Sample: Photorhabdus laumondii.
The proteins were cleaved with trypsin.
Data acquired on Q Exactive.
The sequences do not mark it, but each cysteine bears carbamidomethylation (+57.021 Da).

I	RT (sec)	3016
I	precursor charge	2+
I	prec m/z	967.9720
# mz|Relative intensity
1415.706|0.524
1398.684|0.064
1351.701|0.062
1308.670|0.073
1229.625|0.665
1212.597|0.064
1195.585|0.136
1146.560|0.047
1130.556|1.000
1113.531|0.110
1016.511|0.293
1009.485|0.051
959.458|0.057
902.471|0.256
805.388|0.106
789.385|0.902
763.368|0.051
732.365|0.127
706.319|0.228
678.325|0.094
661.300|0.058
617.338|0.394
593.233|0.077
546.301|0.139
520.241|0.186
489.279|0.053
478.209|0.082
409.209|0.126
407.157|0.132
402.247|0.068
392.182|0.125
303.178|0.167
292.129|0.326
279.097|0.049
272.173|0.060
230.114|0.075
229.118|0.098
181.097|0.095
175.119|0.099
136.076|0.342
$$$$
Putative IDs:
* LDYQWVNNIGDAGSVGAR | 99%
PTMs: none
Molecular formula: C84H127N25O28
Calculated monoisotopic mass: 1933.9282 Da
Intensity explained: 90%
From protein: Outer membrane protein A (ompA, A0A6L9JDQ2)
Fragment matches: 136.076 = immonium Y; 175.119 = y1; 229.118 = b2; 279.097 = internal DY; 292.129 = internal YQ; 303.178 = y3; 392.182 = b3; 402.247 = y4; 407.157 = internal DYQ; 478.209 = internal YQW; 489.279 = y5; 520.241 = b4; 546.301 = y6; 593.233 = internal DYQW; 617.338 = y7; 678.325 = a5; 706.319 = b5; 732.365 = y8; 789.385 = y9; 805.388 = b6; 902.471 = y10; 959.458 = precursor-NH3 2+; 1016.511 = y11; 1113.531 = y12-NH3; 1130.556 = y12; 1146.560 = b9; 1212.597 = y13-NH3; 1229.625 = y13; 1398.684 = y14-NH3; 1415.706 = y14